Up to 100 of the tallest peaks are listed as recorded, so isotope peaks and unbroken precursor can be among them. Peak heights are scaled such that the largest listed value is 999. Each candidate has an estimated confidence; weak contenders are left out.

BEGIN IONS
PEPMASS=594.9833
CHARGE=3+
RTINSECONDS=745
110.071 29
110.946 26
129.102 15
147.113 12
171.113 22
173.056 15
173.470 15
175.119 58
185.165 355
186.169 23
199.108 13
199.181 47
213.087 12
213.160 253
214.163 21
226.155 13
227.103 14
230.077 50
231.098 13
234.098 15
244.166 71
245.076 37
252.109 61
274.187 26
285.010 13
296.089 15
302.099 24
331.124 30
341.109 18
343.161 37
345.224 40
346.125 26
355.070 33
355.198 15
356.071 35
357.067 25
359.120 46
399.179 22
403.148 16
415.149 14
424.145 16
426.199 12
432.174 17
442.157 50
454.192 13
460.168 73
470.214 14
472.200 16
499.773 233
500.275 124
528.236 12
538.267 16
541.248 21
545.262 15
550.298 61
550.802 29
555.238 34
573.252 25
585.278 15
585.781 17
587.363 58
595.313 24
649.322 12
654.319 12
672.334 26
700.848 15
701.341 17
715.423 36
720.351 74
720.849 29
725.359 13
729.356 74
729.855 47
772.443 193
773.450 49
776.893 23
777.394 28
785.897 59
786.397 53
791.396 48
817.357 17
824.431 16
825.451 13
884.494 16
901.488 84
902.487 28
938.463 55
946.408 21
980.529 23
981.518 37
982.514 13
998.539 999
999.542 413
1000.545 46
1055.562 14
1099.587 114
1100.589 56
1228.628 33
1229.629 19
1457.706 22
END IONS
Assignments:
* 175.119 = y1
* 274.187 = y2
* 345.224 = y3
* 587.363 = y4
* 715.423 = y5
* 772.443 = y6
* 901.488 = y7
* 998.539 = y8
* 499.773 = y8^2
* 1099.587 = y9
* 550.298 = y9^2
* 1228.628 = y10
* 672.334 = y11^2
* 700.848 = y12^2
* 1457.706 = y13
* 729.356 = y13^2
* 785.897 = y14^2
* 213.160 = b2
* 980.529 = y8-H2O
* 981.518 = y8-NH3
* 720.351 = y13-H2O^2
* 776.893 = y14-H2O^2
* 185.165 = a2
* 171.113 = internal-IG
* 173.056 = internal-GD
* 199.108 = internal-TP
* 213.087 = internal-ET-H2O
* 227.103 = internal-PE
* 230.077 = internal-GGD
* 231.098 = internal-ET
* 245.076 = internal-DE
* 302.099 = internal-GDE
* 343.161 = internal-IGGD
* 346.125 = internal-DET
* 359.120 = internal-GGDE
* 403.148 = internal-GDET
* 654.319 = internal-PEGQK(+114.04)
* 725.359 = internal-PEGQK(+114.04)A
* 186.169 = a2 iso1
* 214.163 = b2 iso1
* 500.275 = y8^2 iso1
* 550.802 = y9^2 iso1
* 720.849 = y13-H2O^2 iso1
* 729.855 = y13^2 iso1
* 773.450 = y6 iso1
* 777.394 = y14-H2O^2 iso1
* 786.397 = y14^2 iso1
* 902.487 = y7 iso1
* 982.514 = y8-NH3 iso1
* 999.542 = y8 iso1
* 1000.545 = y8 iso2
* 1100.589 = y9 iso1
* 1229.629 = y10 iso1
Peptide call: VLIGGDETPEGQK(+114.04)AVR
How sure: firm, 99%
PTMs: a diglycine remnant of ubiquitin on K13
Chemical formula: C75H127N23O27
Theoretical neutral mass: 1781.9272 Da
Mass error: +0.5 ppm
Bond coverage: 14 of 15
Protein's organism: Mus musculus
Precursor neutral mass: 1781.928 Da
Residues whose order the peaks leave open: V1-L2
Likely interfering peptide: GGHFAAFEEPK (2+, m/z 595.29): y1 147.113, y2 244.166, b3 252.109, b4 399.179, b5 470.214, b6 541.248, y5 649.322, y7 791.396, y8 938.463, b9 946.408

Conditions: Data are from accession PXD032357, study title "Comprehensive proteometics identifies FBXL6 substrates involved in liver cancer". Sample source (organism): Mus musculus. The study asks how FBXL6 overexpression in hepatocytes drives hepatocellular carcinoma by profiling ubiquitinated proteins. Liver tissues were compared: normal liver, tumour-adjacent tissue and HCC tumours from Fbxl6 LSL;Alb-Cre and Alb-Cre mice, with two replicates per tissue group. Experimental condition: material: liver tissue; health: hepatocellular carcinoma. Proteins were cut into peptides with trypsin. Instrument = Orbitrap Fusion; fragmentation = HCD.